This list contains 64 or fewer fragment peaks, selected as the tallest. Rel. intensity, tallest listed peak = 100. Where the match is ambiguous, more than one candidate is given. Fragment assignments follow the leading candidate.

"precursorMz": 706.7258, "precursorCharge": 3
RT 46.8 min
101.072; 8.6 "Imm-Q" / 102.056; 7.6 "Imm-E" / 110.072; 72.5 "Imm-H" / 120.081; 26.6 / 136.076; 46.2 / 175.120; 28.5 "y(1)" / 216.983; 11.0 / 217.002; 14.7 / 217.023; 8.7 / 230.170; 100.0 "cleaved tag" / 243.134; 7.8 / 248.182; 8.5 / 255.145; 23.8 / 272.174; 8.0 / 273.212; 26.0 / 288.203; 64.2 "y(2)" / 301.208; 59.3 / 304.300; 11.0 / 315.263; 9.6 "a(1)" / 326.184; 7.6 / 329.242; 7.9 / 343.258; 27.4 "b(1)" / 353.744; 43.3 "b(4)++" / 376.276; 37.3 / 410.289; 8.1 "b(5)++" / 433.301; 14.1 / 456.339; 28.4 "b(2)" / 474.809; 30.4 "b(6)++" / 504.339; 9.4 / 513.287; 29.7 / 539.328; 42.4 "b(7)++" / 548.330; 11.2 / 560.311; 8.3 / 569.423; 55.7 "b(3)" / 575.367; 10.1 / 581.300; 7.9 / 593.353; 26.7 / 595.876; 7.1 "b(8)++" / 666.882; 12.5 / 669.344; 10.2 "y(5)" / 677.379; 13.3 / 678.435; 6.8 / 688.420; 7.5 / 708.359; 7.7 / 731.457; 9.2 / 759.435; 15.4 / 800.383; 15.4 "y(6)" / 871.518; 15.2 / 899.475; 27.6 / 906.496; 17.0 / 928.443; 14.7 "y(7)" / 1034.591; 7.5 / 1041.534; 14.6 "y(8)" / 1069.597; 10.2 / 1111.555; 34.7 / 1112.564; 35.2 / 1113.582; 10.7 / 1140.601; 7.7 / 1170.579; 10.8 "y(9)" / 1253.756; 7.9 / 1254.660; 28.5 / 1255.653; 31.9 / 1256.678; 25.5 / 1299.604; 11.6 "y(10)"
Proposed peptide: [TMT6plex]-LLLHLEELQMEHDIR 0.99
PTMs: a TMT 6/10/11-plex tag on the N-terminus | Mass error: +2.3 ppm | Protein match: RNA helicase (Mov10, A6K3P8) | Residues: 343-357 | Observed mass: 2117.156 Da

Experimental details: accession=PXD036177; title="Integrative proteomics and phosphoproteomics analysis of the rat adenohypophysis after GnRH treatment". Organism(s): Rattus norvegicus. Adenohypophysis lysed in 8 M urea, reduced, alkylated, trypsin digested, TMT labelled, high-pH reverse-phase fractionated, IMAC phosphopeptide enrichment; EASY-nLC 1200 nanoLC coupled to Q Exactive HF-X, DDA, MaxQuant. The proteins were cleaved with trypsin. Ion dissociation was performed by HCD.